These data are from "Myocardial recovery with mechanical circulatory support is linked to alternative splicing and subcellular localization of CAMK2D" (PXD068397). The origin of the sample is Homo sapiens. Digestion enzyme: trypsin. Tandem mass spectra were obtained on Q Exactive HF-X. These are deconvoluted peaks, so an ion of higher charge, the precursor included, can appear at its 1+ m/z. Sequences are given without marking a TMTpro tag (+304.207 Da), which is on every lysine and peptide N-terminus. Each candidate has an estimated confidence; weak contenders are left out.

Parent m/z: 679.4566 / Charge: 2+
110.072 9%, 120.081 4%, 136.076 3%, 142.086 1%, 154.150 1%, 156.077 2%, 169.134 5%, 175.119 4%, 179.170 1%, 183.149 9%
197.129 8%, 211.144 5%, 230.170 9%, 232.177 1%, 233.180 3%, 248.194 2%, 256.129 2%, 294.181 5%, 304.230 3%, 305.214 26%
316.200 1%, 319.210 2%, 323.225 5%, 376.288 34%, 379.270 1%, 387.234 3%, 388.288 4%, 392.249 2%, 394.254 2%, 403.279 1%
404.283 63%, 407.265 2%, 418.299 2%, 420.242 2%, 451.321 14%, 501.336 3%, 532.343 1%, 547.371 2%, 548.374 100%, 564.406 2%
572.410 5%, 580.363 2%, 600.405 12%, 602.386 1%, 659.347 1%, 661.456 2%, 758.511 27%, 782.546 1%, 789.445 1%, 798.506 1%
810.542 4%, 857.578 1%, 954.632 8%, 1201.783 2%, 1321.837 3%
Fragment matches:
* 548.374 = y2
* 404.283 = b1
* 376.288 = a1
* 758.511 = y4
* 305.214 = tag ion
* 451.321 = y1
* 600.405 = b3
* 183.149 = PI-28 internal
* 954.632 = y6
* 197.129 = PV internal
* 211.144 = PI internal
* 169.134 = PV-28 internal
* 294.181 = PVP internal
* 572.410 = a3
* 810.542 = b5
* 501.336 = b2
* 407.265 = PVPI internal
* 661.456 = y3
* 782.546 = a5
* 857.578 = y5
Call: VPVPIPK
Match probability: 0.98
Molecular formula: C53[13C]14H114N10[15N]4O14; Theoretical neutral mass: 1356.8990 Da; Precursor mass error: -0.3 ppm; Intensity explained: 79%; Cleavages seen: 6 of 6; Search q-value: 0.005; From protein: Titin (TTN, Q8WZ42); Protein positions: 10751-10757; Taxon: Homo sapiens; Neutral mass: 1356.899 Da; Residues whose order the peaks leave open: none